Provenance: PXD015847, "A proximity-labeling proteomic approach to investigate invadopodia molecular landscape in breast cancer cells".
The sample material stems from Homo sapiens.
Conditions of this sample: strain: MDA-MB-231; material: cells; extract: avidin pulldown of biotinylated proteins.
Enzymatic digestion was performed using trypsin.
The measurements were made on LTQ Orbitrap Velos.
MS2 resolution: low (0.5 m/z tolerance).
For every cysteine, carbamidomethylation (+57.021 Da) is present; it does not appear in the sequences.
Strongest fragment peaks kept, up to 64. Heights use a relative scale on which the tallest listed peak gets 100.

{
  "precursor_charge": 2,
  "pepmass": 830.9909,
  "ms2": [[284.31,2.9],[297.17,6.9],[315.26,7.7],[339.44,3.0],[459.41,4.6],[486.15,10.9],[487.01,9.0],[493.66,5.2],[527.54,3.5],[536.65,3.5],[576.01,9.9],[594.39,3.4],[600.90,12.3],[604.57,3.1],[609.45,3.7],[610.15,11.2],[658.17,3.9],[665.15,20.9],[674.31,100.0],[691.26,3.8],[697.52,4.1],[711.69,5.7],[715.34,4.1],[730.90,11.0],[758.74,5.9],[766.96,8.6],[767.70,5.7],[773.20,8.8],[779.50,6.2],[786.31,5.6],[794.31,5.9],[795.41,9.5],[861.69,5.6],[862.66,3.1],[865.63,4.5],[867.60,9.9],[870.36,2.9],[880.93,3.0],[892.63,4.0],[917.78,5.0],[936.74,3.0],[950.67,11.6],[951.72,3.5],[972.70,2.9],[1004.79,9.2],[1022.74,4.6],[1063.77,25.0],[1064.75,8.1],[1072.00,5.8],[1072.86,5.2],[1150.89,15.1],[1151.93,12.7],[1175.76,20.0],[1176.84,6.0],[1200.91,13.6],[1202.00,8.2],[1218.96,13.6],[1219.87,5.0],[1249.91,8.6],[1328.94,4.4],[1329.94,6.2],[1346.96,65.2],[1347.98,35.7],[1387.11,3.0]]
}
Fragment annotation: y6 = 711.69, y7 +R = 867.60, y9 +PV = 1063.77, y10 +S = 1150.89, y10++ = 576.01, y11 +V = 1249.91, y12 +P = 1346.96, y12++ = 674.31, y13++ +I = 730.90, b3 +NSI = 315.26, b9 = 950.67, b11 +PK = 1175.76, y12-H2O = 1328.94, y12-NH3 = 1329.94, y12-H2O++ = 665.15, b3-H2O = 297.17, b9 M+1 = 951.72, y9 M+1 = 1064.75, y10 M+1 = 1151.93, b11 M+1 = 1176.84, y12 M+1 = 1347.98
Candidate: NSIPVSPVRPKPIEK
Probability: 0.99
Could also be: none close
PTMs: none | Monoisotopic mass: 1659.9672 Da | Mass error: +0.0 ppm | Share of listed intensity explained: 61% | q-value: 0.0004 | Protein: SH3 and PX domain-containing protein 2A (SH3PXD2A, Q5TCZ1) | Residues: 1051-1065 | Taxon: Homo sapiens | Stretches of unproven order: N1-S2, P7-V8, P10-K11, P12-K15